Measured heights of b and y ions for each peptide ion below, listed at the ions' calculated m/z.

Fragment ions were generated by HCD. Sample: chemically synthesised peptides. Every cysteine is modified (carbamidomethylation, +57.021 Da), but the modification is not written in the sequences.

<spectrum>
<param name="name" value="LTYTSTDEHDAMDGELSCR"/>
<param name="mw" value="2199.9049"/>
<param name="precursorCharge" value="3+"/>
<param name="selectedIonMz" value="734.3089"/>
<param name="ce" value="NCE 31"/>
<mzs>175.119 215.139 268.136 335.150 422.182 535.266 645.764 710.285 721.330 767.798 818.322 836.357 861.838 912.362 967.397 993.894 1038.434 1044.418 1153.461 1290.520 1419.563 1534.590</mzs>
<intensities>45 59 11 10 29 33 36 19 95 13 33 54 87 91 41 100 65 35 65 29 10 8</intensities>
<label>"y_1" "b_2" "y_4++" "y_2" "y_3" "y_4" "y_11++" "y_12++" "y_6" "y_13++" "y_14++" "y_7" "y_15++" "y_16++" "y_8" "y_17++" "y_9" "y_18++" "y_10" "y_11" "y_12" "y_13"</label>
</spectrum>

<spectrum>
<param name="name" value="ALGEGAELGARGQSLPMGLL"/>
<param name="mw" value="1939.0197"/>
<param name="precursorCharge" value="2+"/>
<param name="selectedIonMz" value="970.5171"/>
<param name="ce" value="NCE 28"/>
<mzs>132.102 185.128 242.150 245.186 302.207 428.214 433.248 499.251 513.272 530.301 605.812 628.294 643.385 649.328 656.874 705.870 730.417 741.378 754.397 798.399 819.917 848.428 869.436 904.970 915.497 1025.537 1071.598 1082.559 1142.635 1199.656 1210.617 1297.650 1312.741 1410.734 1441.783 1512.820 1569.842 1695.848 1755.906</mzs>
<intensities>2 7 8 4 3 3 3 5 1 100 3 6 6 7 1 5 1 4 4 2 2 7 3 2 1 8 4 3 4 24 11 12 12 83 9 3 7 4 1</intensities>
<label>"y_1" "b_2" "b_3" "y_2" "y_3" "b_5" "y_4" "b_6" "b_11++" "y_5" "b_13++" "b_7" "y_6" "b_14++" "y_13++" "b_15++" "y_7" "b_8" "b_16++" "b_9" "b_17++" "b_18++" "b_10" "b_19++" "y_9" "b_11" "y_10" "b_12" "y_11" "y_12" "b_13" "b_14" "y_13" "b_15" "y_14" "y_15" "y_16" "b_18" "y_18"</label>
</spectrum>

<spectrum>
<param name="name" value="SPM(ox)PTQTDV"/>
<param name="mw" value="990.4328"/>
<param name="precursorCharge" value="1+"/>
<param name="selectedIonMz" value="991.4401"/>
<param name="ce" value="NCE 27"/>
<mzs>185.092 332.127 429.180 462.219 530.228 658.286 660.320 759.334 807.355 874.361 904.408</mzs>
<intensities>2 4 3 3 12 27 100 18 22 22 7</intensities>
<label>"b_2" "b_3" "b_4" "y_4" "b_5" "b_6" "y_6" "b_7" "y_7" "b_8" "y_8"</label>
</spectrum>

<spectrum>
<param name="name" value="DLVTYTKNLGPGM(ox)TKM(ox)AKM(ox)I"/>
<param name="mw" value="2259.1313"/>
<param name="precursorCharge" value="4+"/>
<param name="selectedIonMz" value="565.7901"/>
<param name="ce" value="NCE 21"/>
<mzs>132.102 229.118 279.137 328.187 429.234 501.245 523.272 556.954 578.282 606.793 611.309 644.991 678.014 720.356 784.404 935.483 1001.483</mzs>
<intensities>20 50 3 15 6 23 9 12 26 15 25 100 80 9 18 5 8</intensities>
<label>"y_1" "b_2" "y_2" "b_3" "b_4" "y_8++" "y_14+++" "y_15+++" "y_10++" "y_11++" "y_16+++" "y_17+++" "y_18+++" "y_13++" "y_14++" "b_8" "y_8"</label>
</spectrum>

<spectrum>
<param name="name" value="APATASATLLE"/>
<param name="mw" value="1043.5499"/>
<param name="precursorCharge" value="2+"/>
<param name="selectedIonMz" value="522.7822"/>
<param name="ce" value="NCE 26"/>
<mzs>148.060 261.145 341.182 412.219 499.251 570.288 671.336 784.420 897.504</mzs>
<intensities>100 61 7 4 4 6 37 75 19</intensities>
<label>"y_1" "y_2" "b_4" "b_5" "b_6" "b_7" "b_8" "b_9" "b_10"</label>
</spectrum>